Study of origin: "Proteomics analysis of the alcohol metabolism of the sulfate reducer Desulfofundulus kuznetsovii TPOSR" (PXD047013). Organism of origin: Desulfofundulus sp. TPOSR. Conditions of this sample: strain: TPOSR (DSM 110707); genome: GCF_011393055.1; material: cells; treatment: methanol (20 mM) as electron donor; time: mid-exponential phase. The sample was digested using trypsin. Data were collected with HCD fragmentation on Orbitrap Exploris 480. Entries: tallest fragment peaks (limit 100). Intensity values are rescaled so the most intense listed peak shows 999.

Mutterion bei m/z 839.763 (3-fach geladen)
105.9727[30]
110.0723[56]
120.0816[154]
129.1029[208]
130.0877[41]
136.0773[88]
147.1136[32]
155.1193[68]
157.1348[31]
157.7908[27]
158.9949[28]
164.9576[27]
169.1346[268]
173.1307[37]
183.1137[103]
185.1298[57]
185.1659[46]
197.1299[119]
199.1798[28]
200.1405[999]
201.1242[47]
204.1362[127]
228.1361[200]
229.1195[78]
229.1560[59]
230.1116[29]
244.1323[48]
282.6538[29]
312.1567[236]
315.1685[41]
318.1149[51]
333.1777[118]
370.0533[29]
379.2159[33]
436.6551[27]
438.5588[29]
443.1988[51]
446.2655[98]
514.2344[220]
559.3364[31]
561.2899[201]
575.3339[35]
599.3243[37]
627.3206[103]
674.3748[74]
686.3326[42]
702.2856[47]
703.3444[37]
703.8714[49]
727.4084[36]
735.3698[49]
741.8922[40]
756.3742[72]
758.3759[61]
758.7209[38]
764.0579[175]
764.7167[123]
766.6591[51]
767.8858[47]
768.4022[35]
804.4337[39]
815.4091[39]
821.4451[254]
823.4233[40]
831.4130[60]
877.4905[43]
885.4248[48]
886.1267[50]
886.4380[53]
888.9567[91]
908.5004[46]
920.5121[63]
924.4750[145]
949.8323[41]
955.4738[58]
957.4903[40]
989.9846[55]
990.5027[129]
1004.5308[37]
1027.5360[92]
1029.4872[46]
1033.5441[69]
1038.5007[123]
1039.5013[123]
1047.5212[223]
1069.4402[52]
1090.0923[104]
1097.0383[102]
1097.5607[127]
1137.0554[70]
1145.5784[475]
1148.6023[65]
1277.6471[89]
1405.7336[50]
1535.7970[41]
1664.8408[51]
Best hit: NLPVDMAIEEKENNVFIDIEGK
Est. probability: 99%
Modified residues: none
Molecular formula: C110H177N27O38S
Calculated monoisotopic mass: 2516.2469 Da
Explained intensity: 63%
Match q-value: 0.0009
From protein: RNA-binding protein KhpB (khpB, A0A1M6D2K9)
Position in protein: 76-97
Neutral mass: 2516.267 Da
Residues whose order the peaks leave open: N1-L2, I8-E9
Fragment matches: a2 = 200.1405 | y20^2 = 1145.5784 | int(PV-CO) = 169.1346 | y7 = 821.4451 | int(PVD) = 312.1567 | y18^2 = 1047.5212 | int(PVDMA) = 514.2344 | y1-H2O = 129.1029 | y5 = 561.2899 | b2 = 228.1361 | imm. F = 120.0816 | y16^2 = 924.4750 | y2 = 204.1362 | y18-H2O^2 = 1038.5007 | int(PV) = 197.1299 | y3 = 333.1777 | int(PVDMAI) = 627.3206 | y19^2 = 1097.0383 | y4 = 446.2655 | y15^2 = 888.9567 | y11 = 1277.6471 | int(ID) = 229.1195 | y6 = 674.3748 | y20-NH3^2 = 1137.0554 | y10 = 1148.6023 | y8 = 920.5121 | int(AI) = 185.1298 | y17^2 = 989.9846 | int(PVDM) = 443.1988 | int(DMA) = 318.1149 | y12 = 1405.7336 | y13^2 = 767.8858 | int(ID-CO) = 201.1242 | y1-NH3 = 130.0877 | y3-H2O = 315.1685 | y14-H2O^2 = 823.4233 | y1 = 147.1136 | int(AI-CO) = 157.1348